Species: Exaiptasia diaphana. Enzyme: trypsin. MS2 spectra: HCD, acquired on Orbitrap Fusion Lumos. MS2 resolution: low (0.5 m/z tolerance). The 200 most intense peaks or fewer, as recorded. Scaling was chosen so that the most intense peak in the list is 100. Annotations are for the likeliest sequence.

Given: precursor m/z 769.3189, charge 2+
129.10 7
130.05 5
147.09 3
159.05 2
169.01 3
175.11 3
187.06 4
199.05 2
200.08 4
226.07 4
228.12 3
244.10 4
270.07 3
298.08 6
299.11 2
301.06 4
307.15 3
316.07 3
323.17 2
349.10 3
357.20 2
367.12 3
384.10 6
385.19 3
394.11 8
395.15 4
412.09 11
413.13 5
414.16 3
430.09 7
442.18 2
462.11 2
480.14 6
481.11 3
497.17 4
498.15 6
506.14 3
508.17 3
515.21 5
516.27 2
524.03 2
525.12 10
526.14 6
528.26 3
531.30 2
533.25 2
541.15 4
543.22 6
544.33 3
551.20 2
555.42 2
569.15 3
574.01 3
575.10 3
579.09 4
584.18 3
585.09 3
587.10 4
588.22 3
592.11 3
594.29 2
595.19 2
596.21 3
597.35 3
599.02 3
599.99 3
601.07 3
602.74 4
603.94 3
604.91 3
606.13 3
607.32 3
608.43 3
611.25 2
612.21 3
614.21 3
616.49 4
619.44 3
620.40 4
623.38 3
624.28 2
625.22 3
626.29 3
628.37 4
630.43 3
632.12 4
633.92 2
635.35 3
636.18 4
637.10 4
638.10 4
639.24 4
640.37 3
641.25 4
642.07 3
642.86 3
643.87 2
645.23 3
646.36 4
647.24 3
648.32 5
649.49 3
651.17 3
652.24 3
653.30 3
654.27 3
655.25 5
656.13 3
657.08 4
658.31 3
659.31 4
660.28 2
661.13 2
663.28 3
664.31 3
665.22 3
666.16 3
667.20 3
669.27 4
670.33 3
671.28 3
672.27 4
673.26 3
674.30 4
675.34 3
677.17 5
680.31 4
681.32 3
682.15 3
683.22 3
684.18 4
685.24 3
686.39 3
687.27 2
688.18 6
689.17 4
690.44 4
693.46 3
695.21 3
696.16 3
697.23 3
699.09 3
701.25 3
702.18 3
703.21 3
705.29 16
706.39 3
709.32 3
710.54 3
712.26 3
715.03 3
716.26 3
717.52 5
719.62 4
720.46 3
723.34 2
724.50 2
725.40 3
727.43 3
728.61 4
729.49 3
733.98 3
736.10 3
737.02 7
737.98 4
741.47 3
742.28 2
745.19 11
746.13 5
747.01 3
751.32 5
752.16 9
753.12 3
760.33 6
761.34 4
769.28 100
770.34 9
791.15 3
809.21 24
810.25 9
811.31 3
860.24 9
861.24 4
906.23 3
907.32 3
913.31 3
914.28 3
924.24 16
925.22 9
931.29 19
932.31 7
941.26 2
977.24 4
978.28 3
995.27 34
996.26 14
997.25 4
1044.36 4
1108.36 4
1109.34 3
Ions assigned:
  147.09 y1 +K
  307.15 y2 +C[Carbamidomethyl]
  394.11 y3 +S
  541.15 y4 +M[Oxidation]
  655.25 y5 +N
  752.16 y6 +P
  809.21 y7 +G
  924.24 y8 +D
  995.27 y9 +A
  1108.36 y10 +I
  705.29 y13^2 +GEN
  187.06 b2 +EG
  316.07 b3 +E
  430.09 b4 +N
  543.22 b5 +I
  614.21 b6 +A
  638.10 y5-17
  791.15 y7-18
  169.01 b2-18
  412.09 b4-18
  525.12 b5-18
  596.21 b6-18
  159.05 a2
  760.33 prec-18^2
  544.33 b5+i
  656.13 y5+i
  753.12 y6+i
  810.25 y7+i
  925.22 y8+i
  996.26 y9+i
  1109.34 y10+i
Proposed sequence: EGENIADGPNM[Oxidation]SC[Carbamidomethyl]K
Match probability: 99%
Could also be: none
Molecular formula: C59H96N18O26S2
Monoisotopic mass: 1536.6185 Da
Precursor mass error: +3.1 ppm
Explained intensity: 25%
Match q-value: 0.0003
From protein: SCP domain-containing protein (A0A913Z044)
Organism: Exaiptasia diaphana